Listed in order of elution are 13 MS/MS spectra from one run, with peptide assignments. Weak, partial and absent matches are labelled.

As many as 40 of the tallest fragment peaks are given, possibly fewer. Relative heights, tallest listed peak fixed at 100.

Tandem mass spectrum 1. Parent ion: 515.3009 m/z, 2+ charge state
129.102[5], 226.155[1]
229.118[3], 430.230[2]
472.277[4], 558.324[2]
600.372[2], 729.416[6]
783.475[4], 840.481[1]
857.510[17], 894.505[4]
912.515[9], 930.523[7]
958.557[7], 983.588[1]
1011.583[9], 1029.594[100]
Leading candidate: ATKEKPKEV [99%]
Monoisotopic mass: 1028.5866 Da
Error: +0.6 ppm
Fragment assignments: y4 472.277, y5 +K 600.372, y6 +E 729.416, y7 +K 857.510, y8 +T 958.557, b4 430.230, b5 +K 558.324, b7 +PK 783.475, b8 +E 912.515, y2-H2O 229.118, y7-NH3 840.481, b8-H2O 894.505, precursor 1029.594

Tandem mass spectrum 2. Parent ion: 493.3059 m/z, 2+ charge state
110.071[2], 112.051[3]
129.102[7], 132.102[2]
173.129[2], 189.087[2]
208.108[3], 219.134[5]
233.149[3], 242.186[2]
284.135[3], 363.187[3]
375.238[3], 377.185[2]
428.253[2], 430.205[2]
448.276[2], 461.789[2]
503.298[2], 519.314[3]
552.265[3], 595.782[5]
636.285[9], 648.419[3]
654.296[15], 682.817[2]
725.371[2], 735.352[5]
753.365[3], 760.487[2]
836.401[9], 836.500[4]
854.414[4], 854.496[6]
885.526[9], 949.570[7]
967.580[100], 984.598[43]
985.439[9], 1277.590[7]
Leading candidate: QPLKAKTSL [90%]
Monoisotopic mass: 984.5968 Da
Error: +0.5 ppm
Fragment assignments: y1 +L 132.102, y2 +S 219.134, y4 +KT 448.276, y5 +A 519.314, y7 +LK 760.487, b2-H2O 208.108, b6-H2O 648.419, b7-H2O^2 375.238, b8-H2O 836.500

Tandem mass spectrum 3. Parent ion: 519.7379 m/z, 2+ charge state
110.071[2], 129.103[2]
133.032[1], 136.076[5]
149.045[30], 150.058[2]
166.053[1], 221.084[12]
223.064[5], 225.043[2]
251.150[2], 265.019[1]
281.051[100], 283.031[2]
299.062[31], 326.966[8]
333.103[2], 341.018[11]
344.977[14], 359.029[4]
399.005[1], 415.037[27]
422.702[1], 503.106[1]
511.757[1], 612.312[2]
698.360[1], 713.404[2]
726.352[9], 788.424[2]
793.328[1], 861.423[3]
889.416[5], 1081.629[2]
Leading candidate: RPAASENYM [90%]
Monoisotopic mass: 1037.4600 Da
Error: +1.2 ppm
Fragment assignments: y1 +M 150.058, b6 612.312, b7 +N 726.352, b8 +Y 889.416, a7 698.360, a8 861.423, immonium Y 136.076

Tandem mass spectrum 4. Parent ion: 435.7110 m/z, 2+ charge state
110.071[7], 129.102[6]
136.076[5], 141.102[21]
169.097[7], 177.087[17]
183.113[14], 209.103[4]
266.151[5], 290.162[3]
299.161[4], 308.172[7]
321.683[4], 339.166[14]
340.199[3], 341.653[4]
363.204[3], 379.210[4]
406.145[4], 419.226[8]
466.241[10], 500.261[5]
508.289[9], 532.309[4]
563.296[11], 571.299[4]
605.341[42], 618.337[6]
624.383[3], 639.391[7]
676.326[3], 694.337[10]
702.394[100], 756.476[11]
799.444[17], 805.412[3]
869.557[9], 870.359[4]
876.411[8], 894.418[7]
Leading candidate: GLHASPMSA [99%]
Monoisotopic mass: 869.4065 Da
Error: +1.0 ppm
Fragment assignments: y2 +SA 177.087, b3 +GLH 308.172, b4 +A 379.210, b5 +S 466.241, b6 +P 563.296, b7 +M 694.337, y7-H2O^2 341.653, b3-H2O 290.162, b7-H2O 676.326, immonium H 110.071
Another precursor seems to contribute: APPPPAHAL/2 at m/z 435.75, with b2 169.097, b3 266.151, y3 340.199, b4 363.204, y5 508.289, y6 605.341, y7 702.394, y8 799.444

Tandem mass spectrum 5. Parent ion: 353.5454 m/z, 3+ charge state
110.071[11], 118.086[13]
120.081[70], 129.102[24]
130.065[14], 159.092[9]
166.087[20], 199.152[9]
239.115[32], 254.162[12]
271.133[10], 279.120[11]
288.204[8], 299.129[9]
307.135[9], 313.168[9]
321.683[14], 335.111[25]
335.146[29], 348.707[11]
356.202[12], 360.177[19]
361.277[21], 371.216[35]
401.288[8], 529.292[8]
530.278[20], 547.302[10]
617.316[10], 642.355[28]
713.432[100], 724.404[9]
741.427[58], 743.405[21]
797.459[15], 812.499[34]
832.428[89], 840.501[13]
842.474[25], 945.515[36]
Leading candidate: KVREEVVTV [98%]
Monoisotopic mass: 1057.6132 Da
Error: +1.1 ppm
Fragment assignments: y1 +V 118.086, b5 642.355, b5^2 321.683, b6 +V 741.427, b6^2 371.216, b7 +V 840.501, b5-NH3^2 313.168, b6-NH3 724.404, a6 713.432, a7 812.499

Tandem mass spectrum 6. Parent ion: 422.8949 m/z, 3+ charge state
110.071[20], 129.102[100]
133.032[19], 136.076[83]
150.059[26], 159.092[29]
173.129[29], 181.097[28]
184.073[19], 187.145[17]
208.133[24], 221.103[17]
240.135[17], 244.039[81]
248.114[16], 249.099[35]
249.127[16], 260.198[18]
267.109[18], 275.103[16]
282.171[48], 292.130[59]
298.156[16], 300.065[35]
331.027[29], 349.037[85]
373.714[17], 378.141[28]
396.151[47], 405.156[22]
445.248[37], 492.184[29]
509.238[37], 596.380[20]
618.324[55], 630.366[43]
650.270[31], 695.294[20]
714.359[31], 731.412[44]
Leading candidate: EHELPTATQKL [90%]
Monoisotopic mass: 1265.6616 Da
Error: +1.0 ppm
Fragment assignments: y2 +KL 260.198, b2 +EH 267.109, b3 +E 396.151, b4 +L 509.238, b2-H2O 249.099, b3-H2O 378.141, immonium H 110.071

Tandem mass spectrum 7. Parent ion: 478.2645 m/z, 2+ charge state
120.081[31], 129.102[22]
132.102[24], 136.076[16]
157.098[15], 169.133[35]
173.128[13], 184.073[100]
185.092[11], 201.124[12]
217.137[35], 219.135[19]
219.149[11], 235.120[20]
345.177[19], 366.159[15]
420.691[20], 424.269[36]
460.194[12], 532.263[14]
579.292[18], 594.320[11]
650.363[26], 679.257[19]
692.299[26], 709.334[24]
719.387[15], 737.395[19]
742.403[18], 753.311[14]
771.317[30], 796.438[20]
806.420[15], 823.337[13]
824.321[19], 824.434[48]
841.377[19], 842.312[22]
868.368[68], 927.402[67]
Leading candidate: RPGIPESSL [98%]
Monoisotopic mass: 954.5134 Da
Error: +1.0 ppm
Fragment assignments: y1 +L 132.102, y2 +S 219.135, y5 +PES 532.263, b4 424.269, b6 +PE 650.363, b7 +S 737.395, b8 +S 824.434, y2-H2O 201.124, b7-H2O 719.387, b8-H2O 806.420, a8 796.438

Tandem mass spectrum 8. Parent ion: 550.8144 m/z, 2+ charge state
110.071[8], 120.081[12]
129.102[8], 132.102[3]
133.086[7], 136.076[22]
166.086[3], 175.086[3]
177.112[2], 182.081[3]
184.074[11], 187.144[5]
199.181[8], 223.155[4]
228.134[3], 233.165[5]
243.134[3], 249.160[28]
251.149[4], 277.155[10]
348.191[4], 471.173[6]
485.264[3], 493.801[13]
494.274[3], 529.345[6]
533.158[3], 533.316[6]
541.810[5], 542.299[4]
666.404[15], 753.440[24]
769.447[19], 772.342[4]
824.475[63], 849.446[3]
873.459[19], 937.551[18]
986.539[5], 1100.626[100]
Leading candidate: YLASHLRQL [99%]
Monoisotopic mass: 1099.6138 Da
Error: +0.4 ppm
Fragment assignments: y1 +L 132.102, y4 +LRQ 529.345, y5 +H 666.404, y6 +S 753.440, y7 +A 824.475, y8 +L 937.551, b2 +YL 277.155, b3 +A 348.191, b8^2 485.264, y2-NH3 243.134, a2 249.160, precursor-H2O^2 541.810, precursor-NH3^2 542.299, precursor 1100.626, int. HL-CO 223.155, int. HL 251.149, immonium H 110.071, immonium Y 136.076

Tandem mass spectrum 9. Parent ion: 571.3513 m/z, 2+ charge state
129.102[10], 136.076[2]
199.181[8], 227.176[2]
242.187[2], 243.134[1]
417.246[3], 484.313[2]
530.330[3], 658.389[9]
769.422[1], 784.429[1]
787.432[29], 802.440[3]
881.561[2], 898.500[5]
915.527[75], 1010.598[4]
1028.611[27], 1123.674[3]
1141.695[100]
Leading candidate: ILKEQIREL [99%]
Monoisotopic mass: 1140.6867 Da
Error: +1.2 ppm
Fragment assignments: y3 +REL 417.246, y4 +I 530.330, y5 +Q 658.389, y6 +E 787.432, y7 +K 915.527, y8 +L 1028.611, b2 +IL 227.176, b4 +KE 484.313, b7 +QIR 881.561, b8 +E 1010.598, y2-H2O 243.134, y6-H2O 769.422, y7-NH3 898.500, a2 199.181, precursor 1141.695, int. LK 242.187

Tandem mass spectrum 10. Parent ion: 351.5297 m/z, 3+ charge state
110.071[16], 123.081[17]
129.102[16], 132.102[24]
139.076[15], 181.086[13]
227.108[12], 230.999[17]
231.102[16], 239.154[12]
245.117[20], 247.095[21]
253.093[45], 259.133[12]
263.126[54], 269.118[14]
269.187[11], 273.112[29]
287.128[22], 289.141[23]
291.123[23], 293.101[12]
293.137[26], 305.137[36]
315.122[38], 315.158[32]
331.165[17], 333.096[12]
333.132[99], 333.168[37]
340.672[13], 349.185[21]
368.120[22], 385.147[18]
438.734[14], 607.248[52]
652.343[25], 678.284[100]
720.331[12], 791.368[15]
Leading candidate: DHDKALQLL [90%]
Monoisotopic mass: 1051.5662 Da
Error: +1.0 ppm
Fragment assignments: y1 +L 132.102, b2 +DH 253.093, b3 +D 368.120, b6^2 +KAL 340.672, b7-NH3 791.368, immonium H 110.071

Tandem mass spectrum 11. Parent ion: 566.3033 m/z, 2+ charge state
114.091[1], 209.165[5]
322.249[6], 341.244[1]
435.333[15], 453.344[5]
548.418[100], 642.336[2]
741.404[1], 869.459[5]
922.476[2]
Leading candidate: RPYPQVQML [90%]
Monoisotopic mass: 1130.5906 Da
Error: +1.2 ppm
Fragment assignments: b5 642.336, b6 +V 741.404, b7 +Q 869.459, y1-H2O 114.091

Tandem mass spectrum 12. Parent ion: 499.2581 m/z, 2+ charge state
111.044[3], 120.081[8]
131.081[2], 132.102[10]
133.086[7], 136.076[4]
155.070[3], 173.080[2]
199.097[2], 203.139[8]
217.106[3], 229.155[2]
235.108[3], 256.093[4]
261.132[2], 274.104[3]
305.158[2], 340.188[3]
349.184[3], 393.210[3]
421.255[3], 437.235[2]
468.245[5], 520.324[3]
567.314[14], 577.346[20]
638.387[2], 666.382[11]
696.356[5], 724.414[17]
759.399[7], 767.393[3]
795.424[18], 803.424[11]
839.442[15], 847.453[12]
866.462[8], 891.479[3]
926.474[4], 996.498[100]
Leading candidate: ASDFGVRVF [99%]
Monoisotopic mass: 996.5029 Da
Error: -1.2 ppm
Fragment assignments: y3 +RVF 421.255, y4 +V 520.324, y5 +G 577.346, y6 +F 724.414, y7 +D 839.442, y8 +S 926.474, b3 +ASD 274.104, b3-H2O 256.093, a2 131.081, immonium F 120.081

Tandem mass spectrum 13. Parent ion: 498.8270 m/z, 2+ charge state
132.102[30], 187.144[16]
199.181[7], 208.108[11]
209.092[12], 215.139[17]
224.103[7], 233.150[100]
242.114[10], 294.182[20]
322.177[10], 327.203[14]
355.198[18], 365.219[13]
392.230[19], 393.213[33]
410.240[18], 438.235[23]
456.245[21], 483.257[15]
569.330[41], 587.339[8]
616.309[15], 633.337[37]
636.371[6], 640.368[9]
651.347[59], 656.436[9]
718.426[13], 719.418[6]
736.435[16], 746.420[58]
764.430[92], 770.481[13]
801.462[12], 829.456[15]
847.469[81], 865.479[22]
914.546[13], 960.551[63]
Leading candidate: LLNPLVSKI [60%]; LLNLPKSVL [15%]
Fragment assignments under the best match: y1 +I 132.102, y6 656.436, y7 +N 770.481, y4-NH3^2 215.139, a2 199.181

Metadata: Sample origin: Homo sapiens. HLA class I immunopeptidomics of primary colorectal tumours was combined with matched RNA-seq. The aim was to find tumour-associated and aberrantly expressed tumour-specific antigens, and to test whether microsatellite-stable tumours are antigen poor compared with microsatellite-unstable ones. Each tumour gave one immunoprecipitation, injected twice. Conditions of this sample: material: primary tumor tissue (colon); clinical group: colorectal adenocarcinoma; extract: HLA class I peptides (W6/32 immunoprecipitation). These peptides were analyzed without prior protease digestion. The data come from Orbitrap Ascend.